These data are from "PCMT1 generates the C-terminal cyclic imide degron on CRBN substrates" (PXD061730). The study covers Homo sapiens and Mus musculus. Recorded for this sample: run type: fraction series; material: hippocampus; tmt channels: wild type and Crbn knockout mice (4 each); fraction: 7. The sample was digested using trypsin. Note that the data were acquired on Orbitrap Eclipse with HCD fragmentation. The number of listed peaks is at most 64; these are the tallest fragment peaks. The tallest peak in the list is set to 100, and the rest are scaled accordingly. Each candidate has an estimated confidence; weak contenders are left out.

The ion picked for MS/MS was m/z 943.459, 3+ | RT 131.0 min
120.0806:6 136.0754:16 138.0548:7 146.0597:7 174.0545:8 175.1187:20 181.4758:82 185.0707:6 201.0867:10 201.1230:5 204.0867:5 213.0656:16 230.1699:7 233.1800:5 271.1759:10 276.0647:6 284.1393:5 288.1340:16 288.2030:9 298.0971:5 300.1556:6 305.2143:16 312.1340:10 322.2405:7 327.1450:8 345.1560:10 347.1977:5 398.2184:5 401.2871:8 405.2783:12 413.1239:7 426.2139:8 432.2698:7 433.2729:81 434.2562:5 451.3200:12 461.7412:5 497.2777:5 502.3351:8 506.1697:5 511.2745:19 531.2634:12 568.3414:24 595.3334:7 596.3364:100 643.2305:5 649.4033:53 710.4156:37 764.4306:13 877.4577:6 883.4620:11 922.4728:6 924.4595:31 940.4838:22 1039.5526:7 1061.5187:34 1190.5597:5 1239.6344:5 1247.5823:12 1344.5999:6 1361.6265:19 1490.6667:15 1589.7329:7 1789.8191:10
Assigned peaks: 175.1187 [y1 +R], 288.2030 [y2 +L], 401.2871 [y3 +I], 502.3351 [y4 +T], 649.4033 [y5 +F], 764.4306 [y6 +D], 924.4595 [y7 +C[+57.0215]], 1061.5187 [y8 +H], 531.2634 [y8²⁺], 1190.5597 [y9 +E], 1247.5823 [y10 +G], 1361.6265 [y11 +N], 1490.6667 [y12 +E], 1589.7329 [y13 +V], 1789.8191 [y15 +AE], 433.2729 [b1 +[+304.2071]-Q], 596.3364 [b2 +Y], 883.4620 [b4 +PW[+3.9949]], 940.4838 [b5 +G], 1039.5526 [b6 +V], 1239.6344 [b8 +AE], 271.1759 [y2-NH3], 1344.5999 [y11-NH3], 922.4728 [b5-H2O], 405.2783 [a1], 568.3414 [a2], 201.0867 [int(AE)], 276.0647 [int(C[+57.0215]D)], 288.1340 [int(PW[+3.9949])], 298.0971 [int(HC[+57.0215])], 300.1556 [int(VAE)], 345.1560 [int(PW[+3.9949]G)], 413.1239 [int(HC[+57.0215]D)], 120.0806 [imm F], 136.0754 [imm Y], 305.2143 [whole tag]
Rank 1: [+304.2071]-QYPW[+3.9949]GVAEVENGEHC[+57.0215]DFTILR
Confidence in the match: fairly high
PTMs: a TMTpro tag on the N-terminus, oxidation to kynurenine on W4 and carbamidomethylation on C15
Chemical formula: C119[13C]7H187N31[15N]2O39S
Share of listed intensity explained: 67%
Backbone bonds with an ion: 18 of 20
Order not shown by the fragments: P3-W4, A7-E8